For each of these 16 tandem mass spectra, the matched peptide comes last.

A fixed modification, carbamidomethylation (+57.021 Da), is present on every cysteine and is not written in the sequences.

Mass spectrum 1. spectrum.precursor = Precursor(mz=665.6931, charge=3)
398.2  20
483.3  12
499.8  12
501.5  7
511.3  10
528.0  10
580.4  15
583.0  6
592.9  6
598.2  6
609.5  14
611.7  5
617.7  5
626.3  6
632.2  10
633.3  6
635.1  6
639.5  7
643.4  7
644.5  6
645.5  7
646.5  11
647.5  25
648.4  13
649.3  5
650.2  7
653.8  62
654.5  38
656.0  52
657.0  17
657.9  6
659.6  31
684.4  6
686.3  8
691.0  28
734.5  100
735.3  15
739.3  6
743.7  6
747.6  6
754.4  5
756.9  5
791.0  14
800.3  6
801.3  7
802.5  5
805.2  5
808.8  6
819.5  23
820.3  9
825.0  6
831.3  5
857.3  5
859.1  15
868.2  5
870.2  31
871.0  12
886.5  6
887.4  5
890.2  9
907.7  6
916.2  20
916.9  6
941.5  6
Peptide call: QQTGLSYYIVRPGGLTNK
Estimated probability: 99%
Next best: n/a
Mods: none | Formula: C89H143N25O27 | Monoisotopic mass: 1994.0585 Da
Annotation: {"398.2": "b4-NH3", "511.3": "b5-NH3", "609.5": "y11^2", "646.5": "b11-H2O^2", "659.6": "parent-H2O^3", "686.3": "y7", "691.0": "y12^2", "734.5": "y13^2", "791.0": "y14^2", "819.5": "y15^2", "859.1": "b16-H2O^2", "870.2": "y16^2", "916.2": "b17-H2O^2"}

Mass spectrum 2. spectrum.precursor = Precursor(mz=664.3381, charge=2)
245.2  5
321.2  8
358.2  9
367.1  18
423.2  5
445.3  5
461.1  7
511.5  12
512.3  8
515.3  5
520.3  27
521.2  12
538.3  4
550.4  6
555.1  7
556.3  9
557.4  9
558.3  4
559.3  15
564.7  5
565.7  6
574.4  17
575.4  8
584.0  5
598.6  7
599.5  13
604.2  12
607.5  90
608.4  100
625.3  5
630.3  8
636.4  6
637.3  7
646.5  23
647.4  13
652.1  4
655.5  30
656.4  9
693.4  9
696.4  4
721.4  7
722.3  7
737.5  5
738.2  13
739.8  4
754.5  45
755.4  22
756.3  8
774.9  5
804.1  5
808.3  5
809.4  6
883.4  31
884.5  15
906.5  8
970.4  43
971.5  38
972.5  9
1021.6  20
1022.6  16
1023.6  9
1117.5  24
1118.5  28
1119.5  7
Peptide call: LPFSEFSPTFR
Estimated probability: 99%
Next best: n/a
Mods: none | Formula: C64H90N14O17 | Monoisotopic mass: 1326.6608 Da
Annotation: {"358.2": "b3", "423.2": "y3", "445.3": "b4", "520.3": "y4", "521.2": "y4 13C", "556.3": "b5-H2O", "559.3": "y9^2", "574.4": "b5", "575.4": "b5 13C", "607.5": "y5 or y10^2", "655.5": "parent-H2O^2", "721.4": "b6", "754.5": "y6", "755.4": "y6 13C", "808.3": "b7", "883.4": "y7", "884.5": "y7 13C", "970.4": "y8", "1117.5": "y9"}

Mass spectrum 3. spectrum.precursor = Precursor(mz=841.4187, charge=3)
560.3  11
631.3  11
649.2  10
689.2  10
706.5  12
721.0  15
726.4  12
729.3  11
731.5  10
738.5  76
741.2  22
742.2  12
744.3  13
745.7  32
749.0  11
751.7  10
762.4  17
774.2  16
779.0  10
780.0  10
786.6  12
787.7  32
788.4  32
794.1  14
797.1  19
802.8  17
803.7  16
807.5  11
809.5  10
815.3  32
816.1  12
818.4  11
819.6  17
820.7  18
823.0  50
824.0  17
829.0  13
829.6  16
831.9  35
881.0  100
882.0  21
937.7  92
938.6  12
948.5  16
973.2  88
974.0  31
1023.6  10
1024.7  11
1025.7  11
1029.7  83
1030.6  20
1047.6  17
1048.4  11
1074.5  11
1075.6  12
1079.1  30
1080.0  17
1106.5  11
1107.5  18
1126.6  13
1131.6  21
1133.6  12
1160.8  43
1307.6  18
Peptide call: TTYVLALADVPGTHEFLLM(ox)DDGK
Estimated probability: 90%
Next best: n/a
Mods: oxidation on M19 | Formula: C113H176N26O37S | Monoisotopic mass: 2521.2410 Da
Annotation: {"560.3": "b5-H2O", "631.3": "b6-H2O", "649.2": "b6 or y18^3", "738.5": "y13^2", "744.3": "b7-H2O", "762.4": "b7", "787.7": "y14^2", "807.5": "y7", "881.0": "y16^2", "937.7": "y17^2", "948.5": "b9", "973.2": "y18^2", "1029.7": "y19^2", "1047.6": "b10", "1048.4": "b10 13C", "1079.1": "y20^2", "1160.8": "y21^2"}

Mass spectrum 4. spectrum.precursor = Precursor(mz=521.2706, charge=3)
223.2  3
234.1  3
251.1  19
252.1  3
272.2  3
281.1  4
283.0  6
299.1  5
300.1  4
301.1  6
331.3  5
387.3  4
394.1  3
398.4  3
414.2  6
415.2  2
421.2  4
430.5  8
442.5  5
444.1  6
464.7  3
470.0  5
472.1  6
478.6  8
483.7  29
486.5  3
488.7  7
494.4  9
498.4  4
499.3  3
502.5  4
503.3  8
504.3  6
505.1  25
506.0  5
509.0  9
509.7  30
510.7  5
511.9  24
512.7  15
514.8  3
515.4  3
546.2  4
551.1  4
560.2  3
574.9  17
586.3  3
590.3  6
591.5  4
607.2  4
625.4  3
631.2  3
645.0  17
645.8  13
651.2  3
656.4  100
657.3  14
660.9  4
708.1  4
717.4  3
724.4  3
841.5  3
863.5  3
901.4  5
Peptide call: LHYGDLSDASSLRK
Estimated probability: 99%
Next best: n/a
Mods: none | Formula: C67H108N20O23 | Monoisotopic mass: 1560.7896 Da
Annotation: {"223.2": "a2", "251.1": "b2", "414.2": "b3", "415.2": "b3 13C", "483.7": "y13^3", "503.3": "y4", "574.9": "y11^2", "586.3": "b5", "590.3": "y5", "656.4": "y12^2", "863.5": "y8", "901.4": "b8"}

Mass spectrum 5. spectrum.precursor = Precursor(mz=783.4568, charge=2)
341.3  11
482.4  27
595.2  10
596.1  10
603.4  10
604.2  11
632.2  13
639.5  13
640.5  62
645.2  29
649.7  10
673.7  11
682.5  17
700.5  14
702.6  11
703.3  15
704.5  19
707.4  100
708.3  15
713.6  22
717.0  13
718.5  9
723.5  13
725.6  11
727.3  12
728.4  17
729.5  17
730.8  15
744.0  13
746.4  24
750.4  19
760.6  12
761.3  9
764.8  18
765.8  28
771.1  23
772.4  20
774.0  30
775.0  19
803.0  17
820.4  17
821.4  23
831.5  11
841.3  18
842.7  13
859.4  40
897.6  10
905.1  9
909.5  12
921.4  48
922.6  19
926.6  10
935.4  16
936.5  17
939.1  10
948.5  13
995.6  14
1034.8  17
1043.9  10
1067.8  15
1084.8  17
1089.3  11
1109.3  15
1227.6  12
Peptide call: FVDLGITLPQPPLR
Estimated probability: 90%
Next best: n/a
Mods: none | Formula: C74H120N18O19 | Monoisotopic mass: 1564.8977 Da
Annotation: {"482.4": "y4", "645.2": "b6", "707.4": "y6", "708.3": "y6 13C", "728.4": "b7-H2O", "746.4": "b7", "774.0": "parent-H2O^2", "820.4": "y7", "841.3": "b8-H2O", "859.4": "b8", "921.4": "y8", "922.6": "y8 13C", "1034.8": "y9"}

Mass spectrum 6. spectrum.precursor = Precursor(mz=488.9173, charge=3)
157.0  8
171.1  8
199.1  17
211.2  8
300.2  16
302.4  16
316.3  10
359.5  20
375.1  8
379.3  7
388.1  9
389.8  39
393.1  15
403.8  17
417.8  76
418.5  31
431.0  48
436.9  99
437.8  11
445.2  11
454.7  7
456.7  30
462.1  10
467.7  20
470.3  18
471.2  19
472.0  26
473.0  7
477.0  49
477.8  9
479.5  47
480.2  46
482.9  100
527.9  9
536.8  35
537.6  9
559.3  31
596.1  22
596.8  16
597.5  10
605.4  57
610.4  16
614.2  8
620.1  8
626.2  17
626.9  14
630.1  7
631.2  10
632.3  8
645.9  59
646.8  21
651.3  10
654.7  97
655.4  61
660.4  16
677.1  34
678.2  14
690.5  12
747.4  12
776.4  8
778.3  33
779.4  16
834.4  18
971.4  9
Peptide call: GVVHTHSGMNAQVK
Estimated probability: 99%
Next best: n/a
Mods: none | Formula: C61H101N21O19S | Monoisotopic mass: 1463.7303 Da
Annotation: {"157.0": "b2", "316.3": "b6^2", "359.5": "b7^2", "375.1": "b4-H2O", "379.3": "b8-H2O^2", "388.1": "b8^2", "393.1": "b4", "417.8": "y8^2", "436.9": "y12^3", "445.2": "y4", "482.9": "parent-H2O^3", "536.8": "y10^2", "559.3": "y5", "605.4": "y11^2", "610.4": "b12^2", "631.2": "b6", "654.7": "y12^2", "690.5": "y6", "747.4": "y7", "834.4": "y8", "971.4": "y9"}

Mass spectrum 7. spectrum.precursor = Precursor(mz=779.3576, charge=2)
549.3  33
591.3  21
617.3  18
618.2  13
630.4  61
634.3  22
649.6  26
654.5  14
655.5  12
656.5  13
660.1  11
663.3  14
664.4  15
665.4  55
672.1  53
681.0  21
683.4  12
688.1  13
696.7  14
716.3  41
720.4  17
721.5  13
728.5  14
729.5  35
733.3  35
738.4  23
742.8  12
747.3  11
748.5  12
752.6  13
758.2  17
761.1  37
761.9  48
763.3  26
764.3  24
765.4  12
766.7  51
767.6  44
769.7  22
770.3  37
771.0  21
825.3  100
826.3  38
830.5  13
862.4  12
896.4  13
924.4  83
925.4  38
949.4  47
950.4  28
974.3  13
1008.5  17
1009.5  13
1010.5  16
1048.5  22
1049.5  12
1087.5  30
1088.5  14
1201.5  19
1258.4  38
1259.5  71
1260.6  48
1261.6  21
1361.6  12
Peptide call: DLAGNYVSFDEAEK
Estimated probability: 99%
Next best: n/a
Mods: none | Formula: C68H100N16O26 | Monoisotopic mass: 1556.6995 Da
Annotation: {"591.3": "y5", "617.3": "b6-NH3", "634.3": "b6", "665.4": "y12^2", "716.3": "b7-NH3", "733.3": "b7", "738.4": "y6", "770.3": "parent-H2O^2", "825.3": "y7", "826.3": "y7 13C", "924.4": "y8", "925.4": "y8 13C", "949.4": "b9-H2O", "1087.5": "y9", "1088.5": "y9 13C", "1201.5": "y10", "1258.4": "y11"}

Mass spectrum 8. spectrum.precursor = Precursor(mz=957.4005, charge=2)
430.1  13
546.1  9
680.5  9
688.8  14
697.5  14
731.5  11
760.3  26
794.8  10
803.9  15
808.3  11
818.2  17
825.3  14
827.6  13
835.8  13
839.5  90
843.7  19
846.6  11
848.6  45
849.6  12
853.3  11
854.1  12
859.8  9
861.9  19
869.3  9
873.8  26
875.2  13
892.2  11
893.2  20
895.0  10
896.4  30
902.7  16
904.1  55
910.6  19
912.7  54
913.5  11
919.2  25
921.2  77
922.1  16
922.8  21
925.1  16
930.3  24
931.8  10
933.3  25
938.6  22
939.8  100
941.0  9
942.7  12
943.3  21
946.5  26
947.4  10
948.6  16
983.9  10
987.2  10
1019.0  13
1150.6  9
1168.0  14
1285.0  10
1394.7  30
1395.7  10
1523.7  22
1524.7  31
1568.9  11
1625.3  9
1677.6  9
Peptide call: KGDSQDESVDTTMETAEA
Estimated probability: 90%
Next best: n/a
Mods: none | Formula: C74H120N20O37S | Monoisotopic mass: 1912.7844 Da
Annotation: {"760.3": "b7", "839.5": "b16-H2O^2", "848.6": "b16^2", "853.3": "y8", "904.1": "b17-H2O^2", "912.7": "b17^2", "946.5": "b9", "947.4": "b9 13C", "948.6": "parent-H2O^2", "1394.7": "b13", "1395.7": "b13 13C", "1523.7": "b14", "1677.6": "b16-H2O"}

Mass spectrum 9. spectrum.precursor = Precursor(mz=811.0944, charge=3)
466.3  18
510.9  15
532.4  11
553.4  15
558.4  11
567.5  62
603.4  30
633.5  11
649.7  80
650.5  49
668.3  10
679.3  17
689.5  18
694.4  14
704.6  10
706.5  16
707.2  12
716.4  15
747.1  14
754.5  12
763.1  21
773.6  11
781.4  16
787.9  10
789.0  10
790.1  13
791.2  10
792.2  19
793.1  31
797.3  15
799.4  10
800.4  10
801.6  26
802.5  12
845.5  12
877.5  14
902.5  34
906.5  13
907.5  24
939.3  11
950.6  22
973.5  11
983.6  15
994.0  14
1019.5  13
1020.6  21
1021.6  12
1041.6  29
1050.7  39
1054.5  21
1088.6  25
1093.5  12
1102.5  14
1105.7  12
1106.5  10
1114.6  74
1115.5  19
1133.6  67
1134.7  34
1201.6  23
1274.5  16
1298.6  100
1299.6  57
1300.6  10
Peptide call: LRPVPSGPTDLPFFDLM(ox)SIQGK
Estimated probability: 99%
Next best: n/a
Mods: oxidation on M17 | Formula: C111H175N27O32S | Monoisotopic mass: 2430.2617 Da
Annotation: {"466.3": "b4", "510.9": "b10^2", "532.4": "y5", "567.5": "b11^2", "649.7": "y11^2", "679.3": "y6", "689.5": "b13^2 or b7-H2O", "706.5": "y12^2", "763.1": "b14^2", "907.5": "y8", "950.6": "b17^2", "983.6": "y18^2", "994.0": "b18^2", "1020.6": "b10", "1021.6": "b10 13C", "1050.7": "b19^2", "1054.5": "y9", "1114.6": "b20^2", "1133.6": "b11", "1134.7": "b11 13C", "1201.6": "y10", "1298.6": "y11", "1299.6": "y11 13C"}

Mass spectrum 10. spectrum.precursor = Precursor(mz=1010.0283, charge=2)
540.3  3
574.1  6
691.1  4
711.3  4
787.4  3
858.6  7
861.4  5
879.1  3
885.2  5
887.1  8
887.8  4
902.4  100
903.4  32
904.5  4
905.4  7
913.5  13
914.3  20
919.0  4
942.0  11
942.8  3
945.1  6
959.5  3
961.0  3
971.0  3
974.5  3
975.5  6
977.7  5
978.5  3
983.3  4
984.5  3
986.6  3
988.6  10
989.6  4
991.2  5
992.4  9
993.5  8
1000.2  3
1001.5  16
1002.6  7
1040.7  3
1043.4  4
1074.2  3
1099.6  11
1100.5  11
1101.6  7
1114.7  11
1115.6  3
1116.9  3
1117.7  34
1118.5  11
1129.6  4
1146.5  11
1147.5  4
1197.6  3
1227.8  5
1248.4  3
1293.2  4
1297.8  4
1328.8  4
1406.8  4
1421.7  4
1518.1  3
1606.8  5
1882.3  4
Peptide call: GAANVDYTLLVPSSGAGITGR
Estimated probability: 90%
Next best: n/a
Mods: none | Formula: C87H143N25O30 | Monoisotopic mass: 2018.0433 Da
Annotation: {"691.1": "b7", "787.4": "y9-H2O", "902.4": "y10", "903.4": "y10 13C", "905.4": "b9", "1099.6": "b11-H2O", "1114.7": "y12", "1115.6": "y12 13C", "1117.7": "b11", "1118.5": "b11 13C", "1197.6": "b12-NH3", "1227.8": "y13", "1328.8": "y14", "1606.8": "y16"}

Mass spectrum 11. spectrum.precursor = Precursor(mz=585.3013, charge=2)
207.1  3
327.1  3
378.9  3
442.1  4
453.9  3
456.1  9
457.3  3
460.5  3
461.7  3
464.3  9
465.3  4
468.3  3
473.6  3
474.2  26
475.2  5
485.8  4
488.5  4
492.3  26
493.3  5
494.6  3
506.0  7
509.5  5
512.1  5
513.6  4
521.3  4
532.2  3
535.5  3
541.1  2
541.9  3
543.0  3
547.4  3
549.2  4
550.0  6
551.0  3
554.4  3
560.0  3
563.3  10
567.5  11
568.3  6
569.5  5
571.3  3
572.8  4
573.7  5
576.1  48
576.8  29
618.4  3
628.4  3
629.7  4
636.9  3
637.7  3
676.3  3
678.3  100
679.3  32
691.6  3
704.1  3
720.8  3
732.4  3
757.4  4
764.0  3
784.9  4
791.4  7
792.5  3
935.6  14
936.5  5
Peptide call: FSGSIPATYAR
Estimated probability: 90%
Next best: n/a
Mods: none | Formula: C53H80N14O16 | Monoisotopic mass: 1168.5877 Da
Annotation: {"207.1": "a2", "464.3": "a5", "474.2": "b5-H2O", "475.2": "b5-H2O 13C", "492.3": "b5", "563.3": "y5-H2O", "571.3": "b6-H2O", "576.1": "parent-H2O^2", "678.3": "y6", "679.3": "y6 13C", "791.4": "y7", "792.5": "y7 13C", "935.6": "y9", "936.5": "y9 13C"}

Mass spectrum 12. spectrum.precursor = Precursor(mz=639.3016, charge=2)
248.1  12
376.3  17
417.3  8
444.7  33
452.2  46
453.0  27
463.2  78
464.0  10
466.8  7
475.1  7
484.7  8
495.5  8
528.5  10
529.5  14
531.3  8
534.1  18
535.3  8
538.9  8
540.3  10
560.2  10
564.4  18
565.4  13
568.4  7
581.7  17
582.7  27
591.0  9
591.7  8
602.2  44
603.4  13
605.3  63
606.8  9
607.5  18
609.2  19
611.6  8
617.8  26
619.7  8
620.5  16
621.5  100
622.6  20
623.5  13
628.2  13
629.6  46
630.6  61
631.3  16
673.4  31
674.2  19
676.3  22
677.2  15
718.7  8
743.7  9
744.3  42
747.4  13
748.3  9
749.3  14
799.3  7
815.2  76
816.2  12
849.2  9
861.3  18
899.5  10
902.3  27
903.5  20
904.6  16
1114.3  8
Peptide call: (ac)-ASTDNAAAASQTK
Estimated probability: 99%
Next best: n/a
Mods: acetylation on the N-terminus | Formula: C50H84N16O23 | Monoisotopic mass: 1276.5895 Da
Annotation: {"248.1": "y2", "463.2": "y4", "464.0": "y4 13C", "531.3": "b5", "534.1": "y5", "535.3": "y5 13C", "582.7": "y12^2", "602.2": "b6", "603.4": "b6 13C", "605.3": "y6", "630.6": "parent-H2O^2", "673.4": "b7", "676.3": "y7", "744.3": "b8", "747.4": "y8", "815.2": "b9", "816.2": "b9 13C", "861.3": "y9", "902.3": "b10", "1114.3": "b12-NH3"}

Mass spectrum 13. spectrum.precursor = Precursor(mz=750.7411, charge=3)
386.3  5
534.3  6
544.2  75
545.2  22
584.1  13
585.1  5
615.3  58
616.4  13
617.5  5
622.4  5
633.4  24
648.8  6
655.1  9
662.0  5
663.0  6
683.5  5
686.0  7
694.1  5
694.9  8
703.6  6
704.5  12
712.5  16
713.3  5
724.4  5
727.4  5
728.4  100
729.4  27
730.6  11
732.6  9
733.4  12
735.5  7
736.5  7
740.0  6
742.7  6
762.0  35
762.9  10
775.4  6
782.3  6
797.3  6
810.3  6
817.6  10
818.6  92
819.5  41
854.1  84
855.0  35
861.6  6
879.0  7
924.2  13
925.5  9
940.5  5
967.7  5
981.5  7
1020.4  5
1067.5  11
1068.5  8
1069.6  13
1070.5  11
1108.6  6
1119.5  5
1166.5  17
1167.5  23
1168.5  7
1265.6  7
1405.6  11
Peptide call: TGLNPAEVGDIVVGTVLAPGSQR
Estimated probability: 90%
Next best: n/a
Mods: none | Formula: C97H164N28O33 | Monoisotopic mass: 2249.2016 Da
Annotation: {"386.3": "b4", "544.2": "y5", "545.2": "y5 13C", "584.1": "b12^2 or y12-NH3^2", "615.3": "y6", "616.4": "y6 13C", "633.4": "b13^2", "648.8": "y13^2", "662.0": "b14^2", "683.5": "b7", "712.5": "b15^2", "728.4": "y7", "729.4": "y7 13C", "762.0": "b16^2", "775.4": "y16-H2O^2", "782.3": "b8", "818.6": "b17^2", "854.1": "b18^2", "924.2": "y19-H2O^2", "1067.5": "b11", "1068.5": "b11 13C", "1166.5": "b12", "1265.6": "b13", "1405.6": "b15-H2O"}

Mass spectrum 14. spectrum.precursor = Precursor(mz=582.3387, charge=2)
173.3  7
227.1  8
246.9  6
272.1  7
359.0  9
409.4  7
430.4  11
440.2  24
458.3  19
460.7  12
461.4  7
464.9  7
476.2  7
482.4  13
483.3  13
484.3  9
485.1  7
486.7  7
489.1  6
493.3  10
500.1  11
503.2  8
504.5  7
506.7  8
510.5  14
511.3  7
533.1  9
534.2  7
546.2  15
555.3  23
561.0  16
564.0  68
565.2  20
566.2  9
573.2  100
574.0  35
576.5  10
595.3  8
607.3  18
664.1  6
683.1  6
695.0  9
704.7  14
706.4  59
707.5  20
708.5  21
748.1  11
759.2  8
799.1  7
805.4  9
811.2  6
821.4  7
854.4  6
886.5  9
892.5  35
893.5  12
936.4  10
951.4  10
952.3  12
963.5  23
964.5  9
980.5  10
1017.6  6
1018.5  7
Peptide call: SLASVVM(ox)SILK
Estimated probability: 99%
Next best: n/a
Mods: oxidation on M7 | Formula: C51H94N12O16S | Monoisotopic mass: 1162.6631 Da
Annotation: {"173.3": "a2", "272.1": "b3", "359.0": "b4", "440.2": "b5-H2O", "458.3": "b5", "482.4": "y9^2", "573.2": "parent-H2O^2", "607.3": "y5", "706.4": "y6", "707.5": "y6 13C", "805.4": "y7", "886.5": "b9-H2O", "892.5": "y8", "893.5": "y8 13C", "963.5": "y9", "964.5": "y9 13C", "1017.6": "b10"}

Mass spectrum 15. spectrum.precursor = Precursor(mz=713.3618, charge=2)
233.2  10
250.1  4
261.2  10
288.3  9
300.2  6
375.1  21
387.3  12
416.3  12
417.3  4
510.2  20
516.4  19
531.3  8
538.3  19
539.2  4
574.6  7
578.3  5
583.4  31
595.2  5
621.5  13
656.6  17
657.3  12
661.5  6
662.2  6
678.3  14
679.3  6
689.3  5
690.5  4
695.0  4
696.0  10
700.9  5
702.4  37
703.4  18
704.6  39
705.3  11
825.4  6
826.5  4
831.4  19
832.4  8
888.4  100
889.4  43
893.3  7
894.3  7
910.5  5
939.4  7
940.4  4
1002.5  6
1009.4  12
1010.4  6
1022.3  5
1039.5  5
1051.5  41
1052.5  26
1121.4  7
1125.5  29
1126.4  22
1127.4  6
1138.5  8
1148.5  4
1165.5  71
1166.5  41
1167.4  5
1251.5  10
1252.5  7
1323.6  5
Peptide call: LFNYGEWEVLR
Estimated probability: 99%
Next best: n/a
Mods: none | Formula: C68H96N16O18 | Monoisotopic mass: 1424.7089 Da
Annotation: {"233.2": "a2", "261.2": "b2", "288.3": "y2", "375.1": "b3", "387.3": "y3", "416.3": "y6^2", "510.2": "a4", "516.4": "y4", "538.3": "b4", "539.2": "b4 13C", "578.3": "b5-NH3", "583.4": "y9^2", "595.2": "b5", "702.4": "y5", "703.4": "y5 13C", "704.6": "parent-H2O^2", "705.3": "parent-NH3^2", "831.4": "y6", "832.4": "y6 13C", "888.4": "y7", "889.4": "y7 13C", "893.3": "b7-NH3", "910.5": "b7", "1022.3": "b8-NH3", "1039.5": "b8", "1051.5": "y8", "1052.5": "y8 13C", "1121.4": "b9-NH3", "1138.5": "b9", "1148.5": "y9-NH3", "1165.5": "y9", "1166.5": "y9 13C", "1251.5": "b10", "1252.5": "b10 13C"}

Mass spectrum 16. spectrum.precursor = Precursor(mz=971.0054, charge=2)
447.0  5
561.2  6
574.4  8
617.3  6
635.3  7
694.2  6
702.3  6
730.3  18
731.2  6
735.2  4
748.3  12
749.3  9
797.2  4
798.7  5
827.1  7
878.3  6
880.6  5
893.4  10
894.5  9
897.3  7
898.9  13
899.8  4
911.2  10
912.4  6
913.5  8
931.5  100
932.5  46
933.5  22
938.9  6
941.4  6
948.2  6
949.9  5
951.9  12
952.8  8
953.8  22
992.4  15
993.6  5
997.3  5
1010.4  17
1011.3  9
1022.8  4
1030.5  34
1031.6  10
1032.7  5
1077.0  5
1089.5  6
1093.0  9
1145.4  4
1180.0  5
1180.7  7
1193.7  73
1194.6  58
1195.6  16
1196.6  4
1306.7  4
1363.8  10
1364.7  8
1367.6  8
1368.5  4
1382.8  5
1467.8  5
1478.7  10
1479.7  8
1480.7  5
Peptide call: EIGYDGIYVPFLVDNVK
Estimated probability: 90%
Next best: n/a
Mods: none | Formula: C92H137N19O27 | Monoisotopic mass: 1939.9931 Da
Annotation: {"561.2": "b5-NH3", "574.4": "y5", "617.3": "b6-H2O", "635.3": "b6", "730.3": "b7-H2O", "731.2": "b7-H2O 13C", "748.3": "b7", "893.4": "b8-H2O", "911.2": "b8", "912.4": "b8 13C", "913.5": "y8-H2O", "931.5": "y8", "932.5": "y8 13C", "992.4": "b9-H2O", "993.6": "b9-H2O 13C", "1010.4": "b9", "1011.3": "b9 13C", "1030.5": "y9", "1031.6": "y9 13C", "1089.5": "b10-H2O", "1193.7": "y10", "1194.6": "y10 13C", "1306.7": "y11", "1363.8": "y12", "1364.7": "y12 13C", "1367.6": "b12", "1368.5": "b12 13C", "1478.7": "y13", "1479.7": "y13 13C"}

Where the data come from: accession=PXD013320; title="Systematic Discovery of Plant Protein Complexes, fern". Taxon: Ceratopteris richardii. The proteins were cleaved with trypsin. The instrument used was Orbitrap Fusion. The fragment scans are low resolution (about ±0.5 m/z).